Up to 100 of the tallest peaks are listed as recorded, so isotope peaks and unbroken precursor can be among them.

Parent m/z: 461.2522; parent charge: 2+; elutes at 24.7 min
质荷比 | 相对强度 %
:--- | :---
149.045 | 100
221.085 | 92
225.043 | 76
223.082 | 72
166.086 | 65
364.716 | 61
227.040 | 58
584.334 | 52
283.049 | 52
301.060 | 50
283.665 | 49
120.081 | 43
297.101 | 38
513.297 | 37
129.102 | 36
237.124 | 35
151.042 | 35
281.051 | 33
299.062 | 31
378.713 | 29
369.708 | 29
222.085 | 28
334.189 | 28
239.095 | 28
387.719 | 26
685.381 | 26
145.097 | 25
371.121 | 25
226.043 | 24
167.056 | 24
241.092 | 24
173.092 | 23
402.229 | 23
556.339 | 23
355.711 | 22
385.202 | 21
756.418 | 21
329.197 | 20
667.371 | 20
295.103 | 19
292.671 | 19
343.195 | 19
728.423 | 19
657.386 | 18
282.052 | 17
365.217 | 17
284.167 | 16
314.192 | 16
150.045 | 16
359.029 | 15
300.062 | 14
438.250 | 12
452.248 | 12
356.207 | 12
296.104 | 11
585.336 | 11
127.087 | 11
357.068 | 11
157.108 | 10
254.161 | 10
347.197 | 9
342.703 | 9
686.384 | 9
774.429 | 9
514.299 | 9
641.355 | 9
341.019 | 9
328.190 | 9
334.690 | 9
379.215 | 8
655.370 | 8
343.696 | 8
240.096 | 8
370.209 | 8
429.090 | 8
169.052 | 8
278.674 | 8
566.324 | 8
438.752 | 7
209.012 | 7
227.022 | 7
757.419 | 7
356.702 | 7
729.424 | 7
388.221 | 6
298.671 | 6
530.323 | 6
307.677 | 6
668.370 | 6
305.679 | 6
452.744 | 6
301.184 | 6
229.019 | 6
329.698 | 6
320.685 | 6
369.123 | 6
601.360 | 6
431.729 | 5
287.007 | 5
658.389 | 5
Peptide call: RPMKATAF (99%)
Modified residues: none
Formula: C41H68N12O10S
Monoisotopic mass: 920.4902 Da
Precursor mass error: -0.4 ppm
Backbone bonds with an ion: 6 of 7
Source protein: Dedicator of cytokinesis protein 11 (DOCK11, Q5JSL3)
Species: Homo sapiens
Measured neutral mass: 920.490 Da
Ions assigned:
  166.086 y1
  584.334 b5
  283.665 b5-H2O^2
  120.081 immonium F
  513.297 b4
  237.124 y2
  378.713 b7^2
  369.708 b7-H2O^2
  334.189 b6-H2O^2
  685.381 b6
  556.339 a5
  385.202 b3
  756.418 b7
  667.371 b6-H2O
  292.671 b5^2
  343.195 b6^2
  728.423 a7
  657.386 a6
  284.167 b5-H2O^2+i
  452.248 precursor-H2O^2
  585.336 b5+i
  254.161 b2
  686.384 b6+i
  514.299 b4+i
  334.690 b6-H2O^2+i
  379.215 b7^2+i
  343.696 b6^2+i
  370.209 b7-H2O^2+i
  566.324 b5-H2O
  757.419 b7+i
  729.424 a7+i
  668.370 b6-H2O+i
  301.184 internal KAT
  658.389 a6+i

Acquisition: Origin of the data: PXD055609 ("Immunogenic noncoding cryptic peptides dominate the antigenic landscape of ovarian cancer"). Derived from Homo sapiens. Recorded for this sample: clinical group: metastatic ovarian cancer; extract: HLA class I immunopeptidome. No protease was added before measurement. The spectra come from Orbitrap Eclipse, and fragmentation was by HCD.